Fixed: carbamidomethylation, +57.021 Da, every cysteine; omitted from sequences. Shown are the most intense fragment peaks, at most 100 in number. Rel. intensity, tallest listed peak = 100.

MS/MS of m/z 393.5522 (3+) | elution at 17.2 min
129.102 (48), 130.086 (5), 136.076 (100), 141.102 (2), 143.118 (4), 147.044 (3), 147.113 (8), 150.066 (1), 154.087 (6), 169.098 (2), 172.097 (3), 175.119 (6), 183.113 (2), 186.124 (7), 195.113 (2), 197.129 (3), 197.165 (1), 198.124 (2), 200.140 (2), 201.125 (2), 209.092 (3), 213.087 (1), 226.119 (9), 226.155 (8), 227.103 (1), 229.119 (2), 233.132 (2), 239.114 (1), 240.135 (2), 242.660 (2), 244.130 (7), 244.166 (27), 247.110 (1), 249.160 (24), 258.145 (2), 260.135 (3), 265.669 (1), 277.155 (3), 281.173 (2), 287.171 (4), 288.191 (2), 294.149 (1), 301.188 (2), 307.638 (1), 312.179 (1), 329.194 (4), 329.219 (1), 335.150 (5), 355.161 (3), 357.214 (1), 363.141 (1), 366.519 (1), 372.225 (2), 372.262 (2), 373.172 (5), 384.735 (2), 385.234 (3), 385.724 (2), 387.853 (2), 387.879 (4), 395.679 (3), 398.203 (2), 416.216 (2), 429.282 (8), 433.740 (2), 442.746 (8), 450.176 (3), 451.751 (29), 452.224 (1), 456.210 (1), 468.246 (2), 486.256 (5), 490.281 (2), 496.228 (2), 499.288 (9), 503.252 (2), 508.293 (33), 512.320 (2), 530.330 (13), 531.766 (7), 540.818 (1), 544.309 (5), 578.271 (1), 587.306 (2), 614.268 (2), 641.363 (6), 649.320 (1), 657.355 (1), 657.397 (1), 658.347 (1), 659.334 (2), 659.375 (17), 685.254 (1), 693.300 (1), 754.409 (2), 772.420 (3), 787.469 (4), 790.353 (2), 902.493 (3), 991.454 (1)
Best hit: YLDKETGKPK
Conf.: firm
Not ruled out: nothing close
Mods: none; Calculated monoisotopic mass: 1177.6343 Da; Precursor error: +0.4 ppm; From protein: RNA-binding protein EWS (EWSR1, Q01844); Taxon: Homo sapiens; Residues the ladder does not order: none
Matched peaks: [(129.102, "y_1-H2O"), (130.086, "y_1-NH3"), (136.076, "Y immonium"), (147.113, "y_1"), (186.124, "GK internal"), (201.125, "LD-CO internal"), (226.155, "y_2-H2O"), (229.119, "LD internal"), (240.135, "KE-H2O internal"), (244.130, "DK internal"), (244.166, "y_2"), (249.160, "a_2"), (258.145, "KE internal"), (265.669, "y_5²⁺"), (277.155, "b_2"), (287.171, "TGK internal"), (355.161, "DKE-H2O internal"), (357.214, "LDK internal"), (372.262, "y_3"), (373.172, "DKE internal"), (385.234, "y_7-H2O²⁺"), (385.724, "y_7-NH3²⁺"), (387.879, "parent-NH3³⁺"), (416.216, "KETG internal"), (429.282, "y_4"), (442.746, "y_8-H2O²⁺"), (451.751, "y_8²⁺"), (468.246, "b_8²⁺"), (486.256, "LDKE internal"), (499.288, "y_9-H2O²⁺"), (503.252, "b_4-NH3"), (508.293, "y_9²⁺"), (512.320, "y_5-H2O"), (530.330, "y_5"), (641.363, "y_6-H2O"), (649.320, "b_5"), (659.375, "y_6"), (787.469, "y_7"), (902.493, "y_8")]

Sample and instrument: The sample was sourced from Homo sapiens. The sample: clinical group: histologically normal; time: fetal; material: liver; extract: basic reversed-phase peptide fractionation; method: basic reversed-phase fractionation, LTQ Orbitrap Elite; fraction: 11. Ion dissociation was performed by HCD.